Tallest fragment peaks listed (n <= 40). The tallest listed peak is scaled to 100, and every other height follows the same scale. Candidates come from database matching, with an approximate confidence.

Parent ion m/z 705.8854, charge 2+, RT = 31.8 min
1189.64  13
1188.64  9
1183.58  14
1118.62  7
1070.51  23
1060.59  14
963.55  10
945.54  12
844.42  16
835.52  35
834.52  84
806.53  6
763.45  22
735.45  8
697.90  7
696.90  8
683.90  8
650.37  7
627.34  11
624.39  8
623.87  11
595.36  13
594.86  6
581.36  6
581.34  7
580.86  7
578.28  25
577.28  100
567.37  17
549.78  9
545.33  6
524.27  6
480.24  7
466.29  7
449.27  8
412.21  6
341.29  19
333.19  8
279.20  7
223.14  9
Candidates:
1) VKLPEGPLPEGAGF | 0.99
Calculated mass: 1409.7555 Da
Precursor error: +0.6 ppm
Intensity explained: 69%
Cleavages seen: 8 of 13
Measured neutral mass: 1409.756 Da
Cleavage: one end was not made by the enzyme
Explained peaks: 223.14 = y2; 480.24 = y5; 577.28 = y6; 844.42 = y9; 1070.51 = y11; 1183.58 = y12; 341.29 = b3; 567.37 = b5; 624.39 = b6; 834.52 = b8; 466.29 = b9++; 1060.59 = b10; 1188.64 = b12; 594.86 = b12++; 333.19 = y4-H2O; 806.53 = a8; 696.90 = parent-H2O++; 578.28 = y6 isotope; 835.52 = b8 isotope

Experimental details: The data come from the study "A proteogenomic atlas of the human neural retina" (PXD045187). The material is from Homo sapiens. Sample conditions: material: neural retina; clinical group: healthy (no visual impairment). Protease: chymotrypsin. These spectra were measured on timsTOF Pro 2. Fragment m/z values are accurate only to about 0.5.